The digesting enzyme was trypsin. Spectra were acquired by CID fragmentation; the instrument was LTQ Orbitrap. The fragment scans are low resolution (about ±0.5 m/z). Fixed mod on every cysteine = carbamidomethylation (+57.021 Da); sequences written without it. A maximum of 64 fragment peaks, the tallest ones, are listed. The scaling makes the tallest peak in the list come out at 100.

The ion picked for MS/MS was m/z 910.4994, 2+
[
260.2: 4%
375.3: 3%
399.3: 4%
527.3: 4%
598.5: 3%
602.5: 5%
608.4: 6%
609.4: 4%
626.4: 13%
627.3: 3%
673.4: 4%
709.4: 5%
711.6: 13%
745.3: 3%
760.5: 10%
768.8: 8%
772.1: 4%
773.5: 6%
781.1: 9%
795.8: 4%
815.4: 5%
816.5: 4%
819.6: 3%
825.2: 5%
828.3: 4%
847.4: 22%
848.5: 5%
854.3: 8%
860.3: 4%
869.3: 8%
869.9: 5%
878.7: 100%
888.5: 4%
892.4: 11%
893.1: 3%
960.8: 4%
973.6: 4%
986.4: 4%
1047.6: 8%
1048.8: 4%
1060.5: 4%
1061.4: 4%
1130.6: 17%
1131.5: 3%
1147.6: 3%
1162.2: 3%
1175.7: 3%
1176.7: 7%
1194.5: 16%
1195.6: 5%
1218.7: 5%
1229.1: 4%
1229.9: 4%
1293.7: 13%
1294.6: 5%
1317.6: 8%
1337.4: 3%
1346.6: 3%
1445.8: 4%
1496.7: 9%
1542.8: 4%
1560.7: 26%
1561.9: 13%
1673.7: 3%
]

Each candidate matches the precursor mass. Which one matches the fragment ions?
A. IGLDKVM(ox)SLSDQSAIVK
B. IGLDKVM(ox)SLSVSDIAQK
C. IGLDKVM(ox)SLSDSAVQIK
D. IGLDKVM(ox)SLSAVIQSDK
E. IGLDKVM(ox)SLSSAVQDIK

Candidate E: IGLDKVM(ox)SLSSAVQDIK. Counting the matched b and y ions gives 19 for A, 18 for B, 22 for C, 19 for D and 29 for E.

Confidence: high
Fragment assignments: b15 at 1560.7 | y8 at 847.4 | b11-NH3 at 1130.6 | y11 at 1194.5 | b6 at 626.4 | b15 13C at 1561.9 | y13 2+ at 711.6 | y12 at 1293.7 | y7 at 760.5 | b15 2+ at 781.1 | y10 at 1047.6 | y16 2+ at 854.3 | b13 at 1317.6 | y11-H2O at 1176.7 | b6-H2O at 608.4 | b7 at 773.5 | y8 13C at 848.5 | y12 13C at 1294.6 | y11 13C at 1195.6 | y5 at 602.5 | b12 at 1218.7 | b9 at 973.6 | b10 at 1060.5 | b8 at 860.3 | y10 13C at 1048.8 | b5 at 527.3 | b4 at 399.3 | b15-H2O at 1542.8 | b14 at 1445.8 | y6 at 673.4 | y2 at 260.2 | b6 13C at 627.3 | b11 at 1147.6 | b11-NH3 13C at 1131.5 | y3 at 375.3 | a7 at 745.3